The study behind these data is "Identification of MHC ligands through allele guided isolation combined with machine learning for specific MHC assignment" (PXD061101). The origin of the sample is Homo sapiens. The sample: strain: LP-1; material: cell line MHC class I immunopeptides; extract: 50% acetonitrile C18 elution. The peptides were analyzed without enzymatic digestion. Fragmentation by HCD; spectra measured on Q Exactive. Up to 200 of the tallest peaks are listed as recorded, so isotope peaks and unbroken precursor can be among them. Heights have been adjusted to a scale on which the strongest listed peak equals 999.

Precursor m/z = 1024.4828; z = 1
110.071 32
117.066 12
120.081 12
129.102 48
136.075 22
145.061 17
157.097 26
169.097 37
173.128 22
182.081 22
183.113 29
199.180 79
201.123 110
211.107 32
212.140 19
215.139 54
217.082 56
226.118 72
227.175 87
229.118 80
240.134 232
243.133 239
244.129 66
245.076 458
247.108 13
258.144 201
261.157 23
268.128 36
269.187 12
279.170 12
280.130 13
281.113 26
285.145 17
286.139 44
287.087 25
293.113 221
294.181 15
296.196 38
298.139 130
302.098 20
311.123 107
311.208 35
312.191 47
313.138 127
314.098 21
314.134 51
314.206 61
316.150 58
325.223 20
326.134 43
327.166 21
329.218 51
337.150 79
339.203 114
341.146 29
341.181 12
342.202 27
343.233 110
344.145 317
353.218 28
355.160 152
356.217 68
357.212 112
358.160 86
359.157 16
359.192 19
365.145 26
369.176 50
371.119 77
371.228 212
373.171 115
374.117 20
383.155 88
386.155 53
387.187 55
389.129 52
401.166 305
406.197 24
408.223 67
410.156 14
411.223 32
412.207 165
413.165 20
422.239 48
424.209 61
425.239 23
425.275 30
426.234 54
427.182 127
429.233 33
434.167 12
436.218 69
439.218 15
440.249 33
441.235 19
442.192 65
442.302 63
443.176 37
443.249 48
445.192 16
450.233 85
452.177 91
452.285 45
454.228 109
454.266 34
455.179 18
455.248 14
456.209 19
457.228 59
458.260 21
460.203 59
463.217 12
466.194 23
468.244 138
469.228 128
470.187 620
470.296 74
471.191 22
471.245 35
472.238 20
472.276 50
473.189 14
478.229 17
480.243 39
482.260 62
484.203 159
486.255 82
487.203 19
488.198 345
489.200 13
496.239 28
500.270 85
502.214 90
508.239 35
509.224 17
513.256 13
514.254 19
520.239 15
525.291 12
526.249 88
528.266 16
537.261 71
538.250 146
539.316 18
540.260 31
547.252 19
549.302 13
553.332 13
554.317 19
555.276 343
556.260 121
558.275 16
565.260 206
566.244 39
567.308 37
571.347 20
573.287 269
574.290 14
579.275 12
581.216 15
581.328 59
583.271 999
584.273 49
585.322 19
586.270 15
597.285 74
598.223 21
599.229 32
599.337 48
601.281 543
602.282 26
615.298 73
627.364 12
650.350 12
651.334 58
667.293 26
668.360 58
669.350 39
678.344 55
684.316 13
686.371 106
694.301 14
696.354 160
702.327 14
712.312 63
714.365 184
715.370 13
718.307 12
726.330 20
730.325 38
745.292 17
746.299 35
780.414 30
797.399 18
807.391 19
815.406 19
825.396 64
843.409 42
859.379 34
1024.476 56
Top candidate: DEVGSLIEY [99%]
Molecular formula: C45H69N9O18 | Monoisotopic mass: 1023.4761 Da | Share of listed intensity explained: 47% | Cleavages seen: 7 of 8 | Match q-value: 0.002 | Taxon: Homo sapiens | Residues whose order the peaks leave open: D1-E2
Labelled peaks:
m/z 136.075: immonium Y
m/z 182.081: y1
m/z 217.082: a2
m/z 226.118: int(VGS-H2O)
m/z 240.134: int(GSL-H2O)
m/z 244.129: int(VGS)
m/z 245.076: b2
m/z 258.144: int(GSL)
m/z 268.128: int(EVG-H2O)
m/z 286.139: int(EVG)
m/z 293.113: y2-H2O
m/z 296.196: int(SLI-H2O)
m/z 311.123: y2
m/z 314.206: int(SLI)
m/z 316.150: a3
m/z 344.145: b3
m/z 356.217: int(LIE)
m/z 357.212: int(VGSL)
m/z 371.228: int(GSLI)
m/z 373.171: a4
m/z 383.155: b4-H2O
m/z 401.166: b4
m/z 406.197: y3-H2O
m/z 424.209: y3
m/z 443.249: int(SLIE)
m/z 460.203: a5
m/z 470.187: b5-H2O
m/z 471.191: b5-H2O M+1
m/z 488.198: b5
m/z 489.200: b5 M+1
m/z 573.287: a6
m/z 574.290: a6 M+1
m/z 583.271: b6-H2O
m/z 584.273: b6-H2O M+1
m/z 601.281: b6
m/z 602.282: b6 M+1
m/z 686.371: a7
m/z 696.354: b7-H2O
m/z 714.365: b7
m/z 715.370: b7 M+1
m/z 780.414: y7
m/z 825.396: b8-H2O
m/z 843.409: b8
m/z 1024.476: precursor